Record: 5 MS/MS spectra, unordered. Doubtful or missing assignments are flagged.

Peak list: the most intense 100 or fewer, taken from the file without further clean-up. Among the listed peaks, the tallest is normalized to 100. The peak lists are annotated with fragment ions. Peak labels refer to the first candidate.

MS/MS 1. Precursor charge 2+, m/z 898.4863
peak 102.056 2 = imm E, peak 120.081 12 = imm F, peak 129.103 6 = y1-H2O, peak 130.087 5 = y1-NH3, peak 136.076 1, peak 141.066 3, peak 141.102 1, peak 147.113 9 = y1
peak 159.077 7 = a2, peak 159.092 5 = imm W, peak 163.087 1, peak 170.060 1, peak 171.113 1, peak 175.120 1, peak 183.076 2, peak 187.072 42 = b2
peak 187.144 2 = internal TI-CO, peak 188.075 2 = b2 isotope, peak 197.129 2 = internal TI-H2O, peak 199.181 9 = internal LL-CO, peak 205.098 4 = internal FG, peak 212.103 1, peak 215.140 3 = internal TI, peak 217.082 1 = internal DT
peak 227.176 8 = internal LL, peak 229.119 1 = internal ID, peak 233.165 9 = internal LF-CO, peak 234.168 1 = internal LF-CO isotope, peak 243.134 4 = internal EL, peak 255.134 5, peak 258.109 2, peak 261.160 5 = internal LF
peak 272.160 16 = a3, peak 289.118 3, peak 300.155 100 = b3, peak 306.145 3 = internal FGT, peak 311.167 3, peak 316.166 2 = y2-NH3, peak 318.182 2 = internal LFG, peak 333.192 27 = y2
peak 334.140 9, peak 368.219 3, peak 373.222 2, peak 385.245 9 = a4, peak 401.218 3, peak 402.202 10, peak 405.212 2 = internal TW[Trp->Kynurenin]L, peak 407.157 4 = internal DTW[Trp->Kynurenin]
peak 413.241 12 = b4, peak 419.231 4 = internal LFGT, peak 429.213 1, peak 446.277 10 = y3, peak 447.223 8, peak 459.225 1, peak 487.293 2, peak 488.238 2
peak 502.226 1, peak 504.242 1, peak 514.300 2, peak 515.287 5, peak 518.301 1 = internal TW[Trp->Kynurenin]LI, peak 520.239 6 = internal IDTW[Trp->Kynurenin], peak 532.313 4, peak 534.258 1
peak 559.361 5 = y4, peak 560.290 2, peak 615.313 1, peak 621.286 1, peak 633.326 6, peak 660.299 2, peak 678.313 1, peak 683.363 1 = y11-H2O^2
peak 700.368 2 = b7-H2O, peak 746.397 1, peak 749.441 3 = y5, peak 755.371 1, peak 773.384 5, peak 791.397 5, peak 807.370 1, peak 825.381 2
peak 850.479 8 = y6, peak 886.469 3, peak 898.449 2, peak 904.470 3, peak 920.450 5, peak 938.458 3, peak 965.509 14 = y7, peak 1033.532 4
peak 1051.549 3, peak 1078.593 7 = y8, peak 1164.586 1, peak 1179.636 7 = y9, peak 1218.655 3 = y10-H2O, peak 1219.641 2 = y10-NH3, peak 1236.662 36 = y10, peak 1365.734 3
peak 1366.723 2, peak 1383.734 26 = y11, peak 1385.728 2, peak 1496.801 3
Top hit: GELLFGTIDTW[Trp->Kynurenin]LIWK [0.90]
Chemical formula: C87H130N18O23 | Share of listed intensity explained: 76% | From protein: Glycerol kinase (glpK, P18157) | Residues: 157-171

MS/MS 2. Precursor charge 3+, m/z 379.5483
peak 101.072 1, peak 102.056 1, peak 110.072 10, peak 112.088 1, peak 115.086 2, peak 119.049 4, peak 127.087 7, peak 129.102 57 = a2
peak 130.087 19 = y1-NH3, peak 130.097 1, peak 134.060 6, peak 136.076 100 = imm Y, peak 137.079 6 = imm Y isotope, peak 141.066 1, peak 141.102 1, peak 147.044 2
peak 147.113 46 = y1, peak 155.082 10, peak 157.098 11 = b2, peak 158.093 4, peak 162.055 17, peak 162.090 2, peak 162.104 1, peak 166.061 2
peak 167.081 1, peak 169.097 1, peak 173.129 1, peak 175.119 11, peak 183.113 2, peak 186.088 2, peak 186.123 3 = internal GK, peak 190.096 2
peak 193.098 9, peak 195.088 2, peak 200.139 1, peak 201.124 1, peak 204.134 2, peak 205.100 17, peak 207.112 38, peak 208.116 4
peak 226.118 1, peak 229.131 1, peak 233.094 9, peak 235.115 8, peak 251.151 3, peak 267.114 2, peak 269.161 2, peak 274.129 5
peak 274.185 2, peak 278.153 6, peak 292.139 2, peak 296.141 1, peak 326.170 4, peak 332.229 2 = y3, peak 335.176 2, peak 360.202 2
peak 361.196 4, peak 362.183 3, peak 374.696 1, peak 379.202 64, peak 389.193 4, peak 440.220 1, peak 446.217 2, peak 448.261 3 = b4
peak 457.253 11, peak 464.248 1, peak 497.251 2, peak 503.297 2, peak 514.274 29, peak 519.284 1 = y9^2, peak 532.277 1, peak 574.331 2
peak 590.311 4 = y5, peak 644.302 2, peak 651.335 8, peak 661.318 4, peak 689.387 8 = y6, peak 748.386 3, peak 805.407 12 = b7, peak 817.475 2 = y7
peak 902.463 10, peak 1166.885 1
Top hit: VGYKVE[Methyl]DGKK [0.55] or VGYKVED[Methyl]GKK [0.35]
The fragments leave the site open.
From protein: Large ribosomal subunit protein uL24 (rplX, P0CI78) | Residues: 81-90

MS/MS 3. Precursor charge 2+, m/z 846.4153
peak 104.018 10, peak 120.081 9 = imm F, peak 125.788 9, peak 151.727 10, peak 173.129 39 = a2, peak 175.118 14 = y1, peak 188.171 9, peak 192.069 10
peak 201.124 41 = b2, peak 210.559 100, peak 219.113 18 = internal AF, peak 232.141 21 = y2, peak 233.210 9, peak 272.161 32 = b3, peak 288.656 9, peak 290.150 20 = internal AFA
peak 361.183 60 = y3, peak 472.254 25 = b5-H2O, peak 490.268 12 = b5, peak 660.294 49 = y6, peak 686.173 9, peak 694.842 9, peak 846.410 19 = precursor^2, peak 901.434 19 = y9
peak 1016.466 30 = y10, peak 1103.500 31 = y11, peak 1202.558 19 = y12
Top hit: TVAFAVSDGALPSN[Deamidated]EGR [0.98]
Chemical formula: C72H114N20O27 | Share of listed intensity explained: 71% | From protein: Alanine--tRNA ligase (alaS, O34526) | Residues: 284-300

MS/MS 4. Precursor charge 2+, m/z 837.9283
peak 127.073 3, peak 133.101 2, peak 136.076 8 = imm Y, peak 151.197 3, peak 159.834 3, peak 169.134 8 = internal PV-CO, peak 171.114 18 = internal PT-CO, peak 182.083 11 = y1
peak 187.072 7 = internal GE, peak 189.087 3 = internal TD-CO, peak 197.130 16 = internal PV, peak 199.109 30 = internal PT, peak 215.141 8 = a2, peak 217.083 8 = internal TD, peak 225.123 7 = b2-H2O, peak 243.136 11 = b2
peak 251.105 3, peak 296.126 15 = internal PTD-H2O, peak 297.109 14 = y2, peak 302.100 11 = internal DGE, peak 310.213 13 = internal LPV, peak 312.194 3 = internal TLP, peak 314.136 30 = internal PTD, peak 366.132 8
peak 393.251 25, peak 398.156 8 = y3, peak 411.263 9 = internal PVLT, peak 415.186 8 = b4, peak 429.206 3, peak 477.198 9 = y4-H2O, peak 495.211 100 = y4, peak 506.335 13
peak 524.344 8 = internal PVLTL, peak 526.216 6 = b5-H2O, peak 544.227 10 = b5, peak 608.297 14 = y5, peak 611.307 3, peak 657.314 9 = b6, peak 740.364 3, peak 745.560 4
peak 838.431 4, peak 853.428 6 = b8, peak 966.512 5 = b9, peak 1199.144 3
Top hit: ELDGELPVLTLPTDY [0.99]
Chemical formula: C76H119N15O27 | Share of listed intensity explained: 84% | From protein: Surfactin synthase subunit 1 (srfAA, P27206) | Residues: 2283-2297

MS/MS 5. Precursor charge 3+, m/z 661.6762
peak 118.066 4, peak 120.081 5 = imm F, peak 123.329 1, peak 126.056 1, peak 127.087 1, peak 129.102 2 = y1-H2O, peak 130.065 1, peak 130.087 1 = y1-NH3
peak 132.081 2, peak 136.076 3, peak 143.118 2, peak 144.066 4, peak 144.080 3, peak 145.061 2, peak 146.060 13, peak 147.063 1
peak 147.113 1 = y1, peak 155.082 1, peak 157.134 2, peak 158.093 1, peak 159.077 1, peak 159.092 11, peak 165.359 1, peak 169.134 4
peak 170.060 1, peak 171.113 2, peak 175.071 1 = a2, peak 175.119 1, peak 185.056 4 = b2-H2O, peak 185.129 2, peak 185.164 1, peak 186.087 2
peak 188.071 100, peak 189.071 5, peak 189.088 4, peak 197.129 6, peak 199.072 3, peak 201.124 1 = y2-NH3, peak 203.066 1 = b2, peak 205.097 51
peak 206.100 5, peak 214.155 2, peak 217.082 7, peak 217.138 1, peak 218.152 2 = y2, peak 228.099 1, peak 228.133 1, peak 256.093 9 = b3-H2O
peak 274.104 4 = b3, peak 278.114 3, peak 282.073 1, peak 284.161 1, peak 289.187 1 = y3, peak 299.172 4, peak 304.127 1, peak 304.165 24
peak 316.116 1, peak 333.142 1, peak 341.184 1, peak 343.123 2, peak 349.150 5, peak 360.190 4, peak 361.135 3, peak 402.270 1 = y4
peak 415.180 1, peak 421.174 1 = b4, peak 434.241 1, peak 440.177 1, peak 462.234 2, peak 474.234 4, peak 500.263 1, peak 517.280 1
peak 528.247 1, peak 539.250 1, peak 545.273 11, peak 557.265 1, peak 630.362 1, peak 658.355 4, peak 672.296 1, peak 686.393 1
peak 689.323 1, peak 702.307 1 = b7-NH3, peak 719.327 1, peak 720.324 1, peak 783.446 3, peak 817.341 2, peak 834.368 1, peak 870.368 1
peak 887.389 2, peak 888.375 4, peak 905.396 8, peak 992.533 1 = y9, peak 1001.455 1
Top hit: DSAFLNASLAAM[Oxidation]QLMIAAK as its M+1 isotope [0.40] or DSAFLNASLAAMQLM[Oxidation]IAAK as its M+1 isotope [0.30]
The fragments leave the site open.

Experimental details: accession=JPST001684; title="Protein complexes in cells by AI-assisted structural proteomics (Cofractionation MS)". Sample: Bacillus subtilis subsp. subtilis str. 168. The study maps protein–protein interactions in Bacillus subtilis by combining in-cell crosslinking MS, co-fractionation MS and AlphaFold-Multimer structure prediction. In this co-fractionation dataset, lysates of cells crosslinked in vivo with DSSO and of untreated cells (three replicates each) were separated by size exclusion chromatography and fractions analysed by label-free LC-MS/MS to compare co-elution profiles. Digested with trypsin. Instrument = Q Exactive.